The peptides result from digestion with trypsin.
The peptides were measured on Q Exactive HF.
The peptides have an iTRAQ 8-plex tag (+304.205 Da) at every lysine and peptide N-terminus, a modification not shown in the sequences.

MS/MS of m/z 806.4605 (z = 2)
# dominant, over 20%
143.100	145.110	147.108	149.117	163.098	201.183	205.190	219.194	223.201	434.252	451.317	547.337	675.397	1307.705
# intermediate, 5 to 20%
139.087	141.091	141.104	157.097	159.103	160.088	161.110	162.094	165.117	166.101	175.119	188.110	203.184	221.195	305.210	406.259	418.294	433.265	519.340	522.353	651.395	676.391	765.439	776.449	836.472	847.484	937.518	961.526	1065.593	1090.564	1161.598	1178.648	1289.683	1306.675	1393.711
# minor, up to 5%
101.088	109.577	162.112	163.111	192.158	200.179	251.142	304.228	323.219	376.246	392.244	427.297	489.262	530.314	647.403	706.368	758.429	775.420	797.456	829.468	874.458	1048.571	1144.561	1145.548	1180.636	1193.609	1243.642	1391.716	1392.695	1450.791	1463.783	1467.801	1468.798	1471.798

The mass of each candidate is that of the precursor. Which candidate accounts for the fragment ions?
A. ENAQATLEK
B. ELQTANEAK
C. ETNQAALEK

(B)
Matching the b and y ions to the spectrum gives 5 for A, 16 for B and 4 for C.

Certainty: 99%
Peak annotations:
m/z 434.25: b1
m/z 451.32: y1
m/z 675.40: b3
m/z 547.34: b2
m/z 305.21: tag ion
m/z 522.35: y2
m/z 1090.56: b7
m/z 765.44: y4
m/z 776.45: b4
m/z 961.53: b6
m/z 1178.65: y8
m/z 1161.60: b8
m/z 847.48: b5
m/z 937.52: y6
m/z 519.34: a2
m/z 836.47: y5
m/z 651.40: y3
m/z 406.26: a1
m/z 1065.59: y7
m/z 647.40: a3
m/z 829.47: b5-H2O
m/z 758.43: b4-H2O
m/z 1144.56: b8-NH3
m/z 797.46: prec-H2O^2+